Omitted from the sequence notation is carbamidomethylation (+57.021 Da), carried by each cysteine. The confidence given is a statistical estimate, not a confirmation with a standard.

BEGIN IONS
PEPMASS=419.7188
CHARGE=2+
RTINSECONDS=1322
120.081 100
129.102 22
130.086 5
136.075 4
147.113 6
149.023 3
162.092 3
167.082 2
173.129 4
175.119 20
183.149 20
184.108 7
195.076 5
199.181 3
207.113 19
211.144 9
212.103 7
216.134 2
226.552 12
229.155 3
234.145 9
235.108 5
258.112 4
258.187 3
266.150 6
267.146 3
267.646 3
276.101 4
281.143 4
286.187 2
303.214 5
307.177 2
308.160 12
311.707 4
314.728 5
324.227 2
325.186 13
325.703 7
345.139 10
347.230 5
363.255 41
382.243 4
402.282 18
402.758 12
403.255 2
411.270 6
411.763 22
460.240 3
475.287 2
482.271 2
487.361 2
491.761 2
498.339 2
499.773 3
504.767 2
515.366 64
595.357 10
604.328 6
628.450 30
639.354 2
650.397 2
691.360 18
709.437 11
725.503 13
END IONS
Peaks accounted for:
Imm-F 120.08
y1-H2O+ 129.10
a2+ 207.11
y6+ 691.36
int. SEQ 345.14
y2+ 234.15
y1+ 147.11
y5+ 604.33
y3+ 347.23
y1-NH3+ 130.09
b2+ 235.11
y4+ 475.29
y2-H2O+ 216.13
ID: FSEQISK (99%)
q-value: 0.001
From protein: Uncharacterized protein (CBS1_03240, A0ABX5QQX8)
Location: 137-143
Taxon: Fervidobacterium changbaicum
Residues whose order the peaks leave open: none

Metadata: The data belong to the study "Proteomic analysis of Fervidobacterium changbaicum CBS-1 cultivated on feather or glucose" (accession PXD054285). Sample organism: Fervidobacterium changbaicum. Conditions of this sample: strain: CBS-1; genome: CP026721. Enzyme used for proteolysis: trypsin. Spectrometer: Orbitrap Exploris 480.